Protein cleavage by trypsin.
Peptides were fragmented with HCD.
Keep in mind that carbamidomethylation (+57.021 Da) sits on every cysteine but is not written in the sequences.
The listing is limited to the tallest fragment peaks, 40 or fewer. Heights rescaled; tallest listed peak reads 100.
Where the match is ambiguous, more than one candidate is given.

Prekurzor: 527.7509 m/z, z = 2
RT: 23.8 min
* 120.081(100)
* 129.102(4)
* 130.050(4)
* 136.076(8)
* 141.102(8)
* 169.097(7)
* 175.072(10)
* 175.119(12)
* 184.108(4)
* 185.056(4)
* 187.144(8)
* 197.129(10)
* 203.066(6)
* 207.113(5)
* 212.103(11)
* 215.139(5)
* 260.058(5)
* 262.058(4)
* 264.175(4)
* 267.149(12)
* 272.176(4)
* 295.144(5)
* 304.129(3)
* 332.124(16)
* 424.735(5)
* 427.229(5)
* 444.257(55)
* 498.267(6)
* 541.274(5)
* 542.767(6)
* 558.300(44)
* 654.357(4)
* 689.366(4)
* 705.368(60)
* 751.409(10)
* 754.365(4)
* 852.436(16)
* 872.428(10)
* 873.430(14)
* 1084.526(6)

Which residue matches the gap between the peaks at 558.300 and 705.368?
The residue matching the gap of 147.068 is phenylalanine (F), residue mass 147.068.

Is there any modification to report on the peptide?
None.

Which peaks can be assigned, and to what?
* 120.081 = F immonium
* 141.102 = int. PA-CO
* 169.097 = int. PA
* 175.072 = a2
* 175.119 = y1
* 184.108 = int. NP-CO
* 185.056 = b2-H2O
* 203.066 = b2
* 212.103 = int. NP
* 267.149 = int. FF-CO
* 295.144 = int. FF
* 332.124 = b3-H2O
* 427.229 = y4-NH3
* 444.257 = y4
* 541.274 = y5-NH3
* 558.300 = y5
* 705.368 = y6
* 852.436 = y7

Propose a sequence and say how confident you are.
DSFFNPATR - very high

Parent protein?
Anoctamin-6 (Ano6, Q6P9J9), residues 201 to 209.

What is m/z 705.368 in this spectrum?
What appears at m/z 705.368 is y6, namely the last 6 residues (FNPATR), charge 1+.

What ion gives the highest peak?
Peak at m/z 120.081, assigned F immonium: the immonium ion of phenylalanine.

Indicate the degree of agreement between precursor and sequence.
-0.7 ppm, based on a calculated m/z of 527.7513.